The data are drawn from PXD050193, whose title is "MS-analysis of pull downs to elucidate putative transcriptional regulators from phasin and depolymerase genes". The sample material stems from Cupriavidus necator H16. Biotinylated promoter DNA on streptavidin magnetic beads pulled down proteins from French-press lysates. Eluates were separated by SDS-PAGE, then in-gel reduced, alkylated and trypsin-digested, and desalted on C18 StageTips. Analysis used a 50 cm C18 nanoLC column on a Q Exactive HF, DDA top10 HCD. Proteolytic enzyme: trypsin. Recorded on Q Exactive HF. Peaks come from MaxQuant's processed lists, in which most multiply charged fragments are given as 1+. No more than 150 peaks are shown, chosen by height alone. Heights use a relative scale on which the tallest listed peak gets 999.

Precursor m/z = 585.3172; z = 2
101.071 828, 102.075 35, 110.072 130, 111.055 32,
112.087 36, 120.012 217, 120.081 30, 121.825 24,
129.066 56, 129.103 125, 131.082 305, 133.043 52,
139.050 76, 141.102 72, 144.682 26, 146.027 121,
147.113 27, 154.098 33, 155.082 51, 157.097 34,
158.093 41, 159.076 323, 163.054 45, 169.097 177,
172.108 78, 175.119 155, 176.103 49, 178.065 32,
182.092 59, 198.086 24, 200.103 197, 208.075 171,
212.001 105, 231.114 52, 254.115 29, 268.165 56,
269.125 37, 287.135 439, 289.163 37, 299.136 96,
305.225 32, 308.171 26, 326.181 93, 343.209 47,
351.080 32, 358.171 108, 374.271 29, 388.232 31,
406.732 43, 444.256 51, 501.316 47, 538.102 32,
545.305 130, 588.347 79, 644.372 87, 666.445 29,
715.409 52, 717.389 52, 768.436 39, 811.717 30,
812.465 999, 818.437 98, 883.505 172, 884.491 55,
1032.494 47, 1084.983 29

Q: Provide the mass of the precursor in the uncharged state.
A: 1168.620 Da, i.e. (m/z − 1.00728) × 2.

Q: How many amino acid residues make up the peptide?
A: 12 residues.

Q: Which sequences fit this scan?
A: SAQAPAVTTPAR [very strong, 99%]

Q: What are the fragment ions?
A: 175.119 (y1), 343.209 (y3), 444.256 (y4), 545.305 (y5), 644.372 (y6), 715.409 (y7), 812.465 (y8), 406.732 (y8++), 883.505 (y9), 159.076 (b2), 287.135 (b3), 358.171 (b4), 158.093 (y1-NH3), 326.181 (y3-NH3), 269.125 (b3-H2O), 131.082 (a2), 141.102 (int(AP-CO)), 169.097 (int(AP)), 172.108 (int(AQ-CO)), 200.103 (int(AQ)), 268.165 (int(PAV)), 101.071 (imm Q), 112.087 (imm R-NH3), 102.075 (imm Q M+1)

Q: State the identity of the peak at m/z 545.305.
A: The signal at m/z 545.305 is annotated y5: the last 5 residues (TTPAR), charge 1+.

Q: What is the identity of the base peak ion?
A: Ion y8 is the peak at m/z 812.465: the last 8 residues (PAVTTPAR), charge 1+.